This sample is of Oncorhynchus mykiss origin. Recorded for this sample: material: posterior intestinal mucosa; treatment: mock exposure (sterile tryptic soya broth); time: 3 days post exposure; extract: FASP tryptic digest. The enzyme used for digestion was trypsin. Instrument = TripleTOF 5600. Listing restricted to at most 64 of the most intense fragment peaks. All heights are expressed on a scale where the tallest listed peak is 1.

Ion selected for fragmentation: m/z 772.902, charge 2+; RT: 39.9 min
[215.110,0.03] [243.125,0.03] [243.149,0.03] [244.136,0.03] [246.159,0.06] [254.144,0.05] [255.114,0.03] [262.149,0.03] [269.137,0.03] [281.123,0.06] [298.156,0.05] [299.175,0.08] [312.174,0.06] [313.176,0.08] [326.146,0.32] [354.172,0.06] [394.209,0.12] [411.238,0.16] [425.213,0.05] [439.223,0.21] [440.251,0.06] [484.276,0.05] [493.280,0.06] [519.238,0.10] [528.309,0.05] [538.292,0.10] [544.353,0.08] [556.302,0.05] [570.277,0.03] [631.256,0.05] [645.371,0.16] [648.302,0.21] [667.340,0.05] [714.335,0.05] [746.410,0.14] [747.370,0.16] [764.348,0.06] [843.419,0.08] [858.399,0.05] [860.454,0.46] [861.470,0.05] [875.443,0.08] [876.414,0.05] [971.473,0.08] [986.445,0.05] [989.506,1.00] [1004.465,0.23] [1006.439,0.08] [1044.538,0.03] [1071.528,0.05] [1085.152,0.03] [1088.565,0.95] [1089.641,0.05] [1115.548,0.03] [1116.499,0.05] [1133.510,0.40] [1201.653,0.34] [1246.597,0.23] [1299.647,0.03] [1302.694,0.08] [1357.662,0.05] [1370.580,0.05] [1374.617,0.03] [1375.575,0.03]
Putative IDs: {"AGGGTIVENTTQGIAR": 0.99}
Modified residues: none | Elemental formula: C63H109N21O24 | Matched intensity: 55% | Bond coverage: 8 of 15 | Precursor neutral mass: 1543.789 Da | Residues whose order the peaks leave open: A1-G4, T11-I14, A15-R16
Fragment ions:
989.506  y9
1088.565  y10
860.454  y8
1201.653  y11
326.146  b5-H2O
439.223  b6-H2O
645.371  y6
746.410  y7
538.292  b7-H2O
971.473  y9-H2O
843.419  y8-NH3
1302.694  y12
246.159  y2
528.309  a7
1071.528  y10-NH3
556.302  b7
667.340  b8-H2O
1299.647  b14